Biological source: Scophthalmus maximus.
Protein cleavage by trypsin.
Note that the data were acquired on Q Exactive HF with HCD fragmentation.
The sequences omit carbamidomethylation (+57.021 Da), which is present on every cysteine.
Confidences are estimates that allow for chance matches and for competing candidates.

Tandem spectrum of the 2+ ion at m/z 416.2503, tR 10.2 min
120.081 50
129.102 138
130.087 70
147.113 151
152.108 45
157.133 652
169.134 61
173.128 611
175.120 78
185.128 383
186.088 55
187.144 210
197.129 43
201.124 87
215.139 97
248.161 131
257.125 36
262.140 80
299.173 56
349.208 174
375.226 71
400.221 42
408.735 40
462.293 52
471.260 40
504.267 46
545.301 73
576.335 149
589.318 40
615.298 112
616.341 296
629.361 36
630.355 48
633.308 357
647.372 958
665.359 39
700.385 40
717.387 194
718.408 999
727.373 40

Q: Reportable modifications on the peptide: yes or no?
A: No.

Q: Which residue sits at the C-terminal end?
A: Lysine [K].

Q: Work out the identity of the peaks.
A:
718.41,y7
647.37,y6
157.13,a2
185.13,b2
187.14,internal LT-28
349.21,y3
147.11,y1
576.34,y5
129.10,y1-18
248.16,y2
215.14,internal LT
130.09,y1-17
299.17,internal ANL
186.09,internal AN
462.29,y4
197.13,internal LT-18
400.22,internal ANLT
629.36,y6-18
257.13,internal AAN

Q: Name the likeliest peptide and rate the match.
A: LAANLTTK
Probability: 0.99

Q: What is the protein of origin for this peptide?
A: BTB domain-containing protein (F2P81_014969, A0A6A4SJG5), residues 659 to 666 (other genes whose proteins hold it: 1).